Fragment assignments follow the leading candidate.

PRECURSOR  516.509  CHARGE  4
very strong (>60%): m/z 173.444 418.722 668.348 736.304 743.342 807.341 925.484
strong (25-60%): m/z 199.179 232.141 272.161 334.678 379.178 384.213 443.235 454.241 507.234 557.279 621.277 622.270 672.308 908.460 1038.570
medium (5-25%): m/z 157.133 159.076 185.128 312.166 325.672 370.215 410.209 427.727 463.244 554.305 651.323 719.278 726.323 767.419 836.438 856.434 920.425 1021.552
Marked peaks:
- 232.141: y2
- 379.178: y3
- 443.235: y4-CH4SO
- 507.234: y4
- 557.279: y5-CH4SO
- 621.277: y5
Rank 1: (ac)-M(ox)RVNTNVSALIANNQM(ox)GR 60%; or something unlisted 40%
Observed mass: 2062.007 Da

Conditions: The sample was sourced from Clostridioides difficile 630. Sample details: strain: 630; material: cell lysate; extract: RNA-bait pull-down eluate (streptavidin beads). Proteins were subjected to digestion with trypsin. How were the spectra acquired? On Orbitrap Fusion, using HCD.